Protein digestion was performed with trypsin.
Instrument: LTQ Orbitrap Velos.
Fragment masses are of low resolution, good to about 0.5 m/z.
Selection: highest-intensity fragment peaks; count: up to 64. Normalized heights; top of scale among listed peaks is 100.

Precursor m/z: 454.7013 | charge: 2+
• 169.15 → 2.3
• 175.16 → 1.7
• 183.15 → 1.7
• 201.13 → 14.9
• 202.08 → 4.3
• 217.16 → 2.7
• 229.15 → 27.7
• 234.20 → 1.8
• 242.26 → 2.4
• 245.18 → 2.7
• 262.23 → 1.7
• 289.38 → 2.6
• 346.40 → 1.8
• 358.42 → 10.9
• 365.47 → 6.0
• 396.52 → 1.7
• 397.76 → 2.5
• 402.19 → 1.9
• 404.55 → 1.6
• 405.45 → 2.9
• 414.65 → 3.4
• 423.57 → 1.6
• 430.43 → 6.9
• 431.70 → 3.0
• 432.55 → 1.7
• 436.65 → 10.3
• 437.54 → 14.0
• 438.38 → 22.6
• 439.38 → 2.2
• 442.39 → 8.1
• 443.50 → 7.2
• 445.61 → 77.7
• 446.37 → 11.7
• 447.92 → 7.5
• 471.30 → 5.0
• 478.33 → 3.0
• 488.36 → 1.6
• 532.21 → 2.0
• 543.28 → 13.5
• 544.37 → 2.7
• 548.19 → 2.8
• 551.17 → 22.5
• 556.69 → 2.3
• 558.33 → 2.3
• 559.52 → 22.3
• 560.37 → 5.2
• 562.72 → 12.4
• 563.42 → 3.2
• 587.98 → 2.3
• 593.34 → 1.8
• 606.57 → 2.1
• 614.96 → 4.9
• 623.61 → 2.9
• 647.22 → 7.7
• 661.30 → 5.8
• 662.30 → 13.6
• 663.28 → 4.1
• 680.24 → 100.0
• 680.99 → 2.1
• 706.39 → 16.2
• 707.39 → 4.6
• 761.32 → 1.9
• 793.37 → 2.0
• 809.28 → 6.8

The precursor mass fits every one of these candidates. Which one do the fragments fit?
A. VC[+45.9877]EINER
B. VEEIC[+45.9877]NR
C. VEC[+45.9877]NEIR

B
A count of matched b and y ions gives 3 for A, 10 for B and 5 for C.

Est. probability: 0.99
Assigned peaks: {"y1": 175.16, "a2": 201.13, "b2": 229.15, "y2": 289.38, "b3": 358.42, "y3": 438.38, "y3 iso1": 439.38, "precursor-H2O²⁺": 445.61, "b4": 471.30, "y4": 551.17, "y5-H2O": 662.30, "y5": 680.24, "a6": 706.39, "y6": 809.28}